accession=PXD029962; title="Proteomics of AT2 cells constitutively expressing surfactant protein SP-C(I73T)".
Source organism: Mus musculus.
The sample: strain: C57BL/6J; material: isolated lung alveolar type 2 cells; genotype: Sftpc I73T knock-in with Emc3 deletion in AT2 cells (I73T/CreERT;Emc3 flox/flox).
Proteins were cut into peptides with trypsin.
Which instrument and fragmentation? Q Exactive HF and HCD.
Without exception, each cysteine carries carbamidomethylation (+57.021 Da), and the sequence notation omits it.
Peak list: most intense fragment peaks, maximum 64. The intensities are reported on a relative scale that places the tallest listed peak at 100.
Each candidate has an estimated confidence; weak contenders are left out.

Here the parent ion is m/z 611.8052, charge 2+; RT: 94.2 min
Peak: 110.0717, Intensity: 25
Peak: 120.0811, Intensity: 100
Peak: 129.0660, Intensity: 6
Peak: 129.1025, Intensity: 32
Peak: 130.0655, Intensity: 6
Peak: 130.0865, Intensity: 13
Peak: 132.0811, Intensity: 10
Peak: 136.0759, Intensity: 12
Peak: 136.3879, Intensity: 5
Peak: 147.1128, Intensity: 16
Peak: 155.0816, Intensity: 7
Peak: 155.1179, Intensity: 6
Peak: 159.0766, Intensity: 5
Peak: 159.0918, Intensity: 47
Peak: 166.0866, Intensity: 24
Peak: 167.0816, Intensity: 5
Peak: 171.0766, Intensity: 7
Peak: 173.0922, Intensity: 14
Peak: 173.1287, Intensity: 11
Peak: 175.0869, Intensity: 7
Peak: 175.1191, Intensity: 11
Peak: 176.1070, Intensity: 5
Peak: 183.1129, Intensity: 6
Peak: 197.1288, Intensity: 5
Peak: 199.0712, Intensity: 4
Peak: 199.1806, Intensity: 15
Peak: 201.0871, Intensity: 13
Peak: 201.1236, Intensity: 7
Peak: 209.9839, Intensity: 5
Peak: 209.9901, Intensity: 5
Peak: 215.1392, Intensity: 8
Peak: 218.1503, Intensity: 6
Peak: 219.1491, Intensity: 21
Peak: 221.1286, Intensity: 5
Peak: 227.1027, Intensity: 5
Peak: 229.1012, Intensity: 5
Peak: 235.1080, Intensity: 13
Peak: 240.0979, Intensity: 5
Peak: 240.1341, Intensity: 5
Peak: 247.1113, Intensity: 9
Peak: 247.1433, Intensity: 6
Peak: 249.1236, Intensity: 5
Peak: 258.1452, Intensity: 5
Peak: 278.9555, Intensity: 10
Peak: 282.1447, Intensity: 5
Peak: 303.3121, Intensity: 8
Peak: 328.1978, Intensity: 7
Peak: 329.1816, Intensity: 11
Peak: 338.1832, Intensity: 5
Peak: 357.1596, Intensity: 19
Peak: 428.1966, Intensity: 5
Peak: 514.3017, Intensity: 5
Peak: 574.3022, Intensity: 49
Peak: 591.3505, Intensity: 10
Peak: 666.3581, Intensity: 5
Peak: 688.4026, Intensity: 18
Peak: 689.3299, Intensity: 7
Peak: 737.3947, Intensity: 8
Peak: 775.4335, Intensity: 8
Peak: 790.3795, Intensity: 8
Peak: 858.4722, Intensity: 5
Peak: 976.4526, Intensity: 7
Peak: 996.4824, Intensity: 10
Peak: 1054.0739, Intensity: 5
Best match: VFWTDPMQAK
Certainty: almost certain, 99%
Mods: none
Calculated monoisotopic mass: 1221.5852 Da
Error: +8.7 ppm
Explained intensity: 49%
Bond coverage: 6 of 9
From protein: Low-density lipoprotein receptor-related protein 2 (Lrp2, A2ARV4)
Protein positions: 437-446
Protein's organism: Mus musculus
Order taken from the database: V1-F2, P6-Q8
Explained peaks:
y1 147.1128
y2 218.1503
y5 574.3022
y6 689.3299
y7 790.3795
y8 976.4526
b2 247.1433
y1-H2O 129.1025
y1-NH3 130.0865
y2-NH3 201.1236
y3-H2O 328.1978
y3-NH3 329.1816
a2 219.1491
internal PM 229.1012
internal PMQ 357.1596
internal PMQA 428.1966
imm F 120.0811
imm W 159.0918